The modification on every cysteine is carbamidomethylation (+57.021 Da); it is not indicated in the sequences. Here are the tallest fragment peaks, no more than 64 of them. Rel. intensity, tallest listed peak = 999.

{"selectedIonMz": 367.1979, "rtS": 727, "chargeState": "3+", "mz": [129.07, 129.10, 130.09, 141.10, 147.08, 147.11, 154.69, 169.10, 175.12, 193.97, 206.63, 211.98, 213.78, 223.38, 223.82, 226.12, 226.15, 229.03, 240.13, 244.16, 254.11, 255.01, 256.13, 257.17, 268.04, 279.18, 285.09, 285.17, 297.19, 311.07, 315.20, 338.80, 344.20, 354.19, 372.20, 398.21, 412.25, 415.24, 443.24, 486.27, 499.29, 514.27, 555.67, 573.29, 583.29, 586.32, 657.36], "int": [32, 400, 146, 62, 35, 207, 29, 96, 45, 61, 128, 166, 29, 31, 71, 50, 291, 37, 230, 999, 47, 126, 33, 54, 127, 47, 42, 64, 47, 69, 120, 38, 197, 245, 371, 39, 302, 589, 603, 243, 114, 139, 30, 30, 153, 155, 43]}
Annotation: 147.11 [y(1)] | 244.16 [y(2)] | 315.20 [y(3)] | 412.25 [y(4)] | 206.63 [y(4) 2+] | 499.29 [y(5)] | 586.32 [y(6)] | 657.36 [y(7)] | 285.17 [b(3)] | 372.20 [b(4)] | 443.24 [b(5)] | 514.27 [b(6)] | 129.10 [y(1)-H2O] | 130.09 [y(1)-NH3] | 226.15 [y(2)-H2O] | 297.19 [y(3)-H2O] | 354.19 [b(4)-H2O] | 583.29 [b(7)-H2O] | 257.17 [a(3)] | 344.20 [a(4)] | 415.24 [a(5)] | 486.27 [a(6)] | 129.07 [int. GA] | 141.10 [int. PA-CO] | 169.10 [int. PA] | 256.13 [int. SPA]
Possible sequences:
#1 RGASAASSPAPK (confidence 99%)
Chemical formula: C45H78N16O16
Monoisotopic mass: 1098.5782 Da
Share of listed intensity explained: 81%
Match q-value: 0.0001
Organism: Mus musculus
Neutral mass: 1098.572 Da

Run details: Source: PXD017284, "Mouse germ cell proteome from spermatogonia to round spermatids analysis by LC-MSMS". The sample derives from Mus musculus. Conditions of this sample: material: male germ cells; fraction: fraction 3. Digestion protease: trypsin. MS2 spectra: HCD, acquired on Q Exactive HF.